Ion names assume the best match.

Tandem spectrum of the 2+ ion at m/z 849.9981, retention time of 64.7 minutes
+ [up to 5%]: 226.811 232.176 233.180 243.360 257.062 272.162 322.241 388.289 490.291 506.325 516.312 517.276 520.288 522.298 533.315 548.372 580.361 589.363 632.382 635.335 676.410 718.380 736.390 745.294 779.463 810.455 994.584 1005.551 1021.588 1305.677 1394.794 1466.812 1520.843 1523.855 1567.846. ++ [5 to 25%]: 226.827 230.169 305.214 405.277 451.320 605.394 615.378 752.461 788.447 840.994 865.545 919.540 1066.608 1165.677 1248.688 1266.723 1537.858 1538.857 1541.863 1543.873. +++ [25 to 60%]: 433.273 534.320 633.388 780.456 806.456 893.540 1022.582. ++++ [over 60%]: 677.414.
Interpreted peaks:
m/z 305.214: cleaved tag
m/z 405.277: a1
m/z 433.273: b1
m/z 451.320: y1
m/z 506.325: a2
m/z 516.312: b2-18
m/z 534.320: b2
m/z 580.361: y2
m/z 605.394: a3
m/z 615.378: b3-18
m/z 633.388: b3
m/z 677.414: y3
m/z 752.461: a4
m/z 780.456: b4
m/z 788.447: y4-18
m/z 806.456: y4
m/z 840.994: parent-18^2
m/z 865.545: a5
m/z 893.540: b5
m/z 919.540: y5
m/z 994.584: a6
m/z 1005.551: b6-17
m/z 1022.582: b6
m/z 1066.608: y6
m/z 1165.677: y7
m/z 1248.688: b8
m/z 1266.723: y8
Peptide call: [+304.2071]-QTVFIEPEK[+304.2071], probability 99%
Formula: C66[13C]14H129N13[15N]4O22
Precursor mass error: -1.9 ppm
Intensity explained: 74%
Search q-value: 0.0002
From protein: Endonuclease MutS2 (mutS, Q6MNH7)
Location: 214-222
Observed mass: 1697.982 Da

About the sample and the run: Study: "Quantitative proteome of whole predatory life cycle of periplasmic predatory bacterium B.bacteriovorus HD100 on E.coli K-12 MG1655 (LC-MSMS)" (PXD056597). Species: Bdellovibrio bacteriovorus HD100. Recorded for this sample: strain: HD100 and K-12 MG1655; material: cell pellet; genotype: wild type; medium: Ca/HEPES buffer. For digestion, trypsin was used. These spectra were measured on Orbitrap Fusion Lumos.